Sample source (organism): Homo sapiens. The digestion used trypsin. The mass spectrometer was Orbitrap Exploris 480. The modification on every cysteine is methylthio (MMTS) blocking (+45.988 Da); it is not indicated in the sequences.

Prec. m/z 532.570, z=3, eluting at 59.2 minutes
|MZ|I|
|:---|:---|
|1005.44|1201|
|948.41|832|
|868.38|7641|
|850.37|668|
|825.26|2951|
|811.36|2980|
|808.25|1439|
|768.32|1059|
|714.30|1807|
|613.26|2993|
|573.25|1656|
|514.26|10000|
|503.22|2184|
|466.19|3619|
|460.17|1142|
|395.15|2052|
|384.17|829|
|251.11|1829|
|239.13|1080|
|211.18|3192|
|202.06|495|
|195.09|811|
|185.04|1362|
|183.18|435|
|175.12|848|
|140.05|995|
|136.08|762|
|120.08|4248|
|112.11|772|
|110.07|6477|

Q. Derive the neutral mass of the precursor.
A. Take the m/z, subtract 1.00728, multiply what remains by 3, and you get 1594.688 Da.

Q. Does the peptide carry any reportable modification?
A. None.

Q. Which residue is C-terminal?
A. That is arginine (R).

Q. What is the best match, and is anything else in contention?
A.
#1 QCSILHGPTFAACR: high

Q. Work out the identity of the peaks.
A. 110.07: Imm-H; 120.08: Imm-F; 175.12: y1; 195.09: int(HG); 384.17: b7-H2O 2+; 395.15: y3; 460.17: b4-H2O; 466.19: y4; 503.22: y9 2+; 573.25: b5-H2O; 613.26: y5; 714.30: y6; 768.32: b7-NH3; 811.36: y7; 850.37: y8-H2O; 868.38: y8; 1005.44: y9

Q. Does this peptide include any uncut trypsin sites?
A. No site was missed.